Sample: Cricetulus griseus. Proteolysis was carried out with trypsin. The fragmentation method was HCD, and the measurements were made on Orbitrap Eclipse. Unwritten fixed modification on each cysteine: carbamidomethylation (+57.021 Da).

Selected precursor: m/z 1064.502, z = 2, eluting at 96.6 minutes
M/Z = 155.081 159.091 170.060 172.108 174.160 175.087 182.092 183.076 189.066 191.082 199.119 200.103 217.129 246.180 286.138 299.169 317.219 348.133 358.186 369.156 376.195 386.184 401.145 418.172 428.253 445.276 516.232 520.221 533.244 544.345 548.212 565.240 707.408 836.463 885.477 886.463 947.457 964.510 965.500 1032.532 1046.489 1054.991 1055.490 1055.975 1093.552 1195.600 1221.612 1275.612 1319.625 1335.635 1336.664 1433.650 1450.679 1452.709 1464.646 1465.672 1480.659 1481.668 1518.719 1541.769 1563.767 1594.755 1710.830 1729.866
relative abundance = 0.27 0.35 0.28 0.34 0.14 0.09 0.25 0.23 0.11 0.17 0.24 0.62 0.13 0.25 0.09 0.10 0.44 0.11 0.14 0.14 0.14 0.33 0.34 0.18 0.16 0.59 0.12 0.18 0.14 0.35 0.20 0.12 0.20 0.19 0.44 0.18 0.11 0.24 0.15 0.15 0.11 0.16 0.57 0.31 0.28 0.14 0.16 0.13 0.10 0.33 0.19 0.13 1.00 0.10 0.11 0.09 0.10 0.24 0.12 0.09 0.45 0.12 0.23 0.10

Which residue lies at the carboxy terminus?
Lysine, i.e. K.

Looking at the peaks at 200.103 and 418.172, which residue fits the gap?
The interval measures 218.069 and matches tryptophan (W) with dioxidation, residue mass 218.069.

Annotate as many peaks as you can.
159.091 immonium W
172.108 a2
182.092 b2-H2O
183.076 b2-NH3
200.103 b2
246.180 y2
299.169 VQA internal
317.219 y3
401.145 b3-NH3
418.172 b3
428.253 y4-NH3
445.276 y4
544.345 y5
548.212 b4-NH3
565.240 b4
707.408 y6
964.510 y8
1055.490 parent-H2O++
1093.552 y9
1221.612 y10
1433.650 y12-NH3
1450.679 y12
1563.767 y13
1710.830 y14

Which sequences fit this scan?
QAW(diox)FIDNQEQEYVQAVK
Estimated confidence: 90%
Not ruled out: n/a

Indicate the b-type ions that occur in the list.
b2, b3 and b4.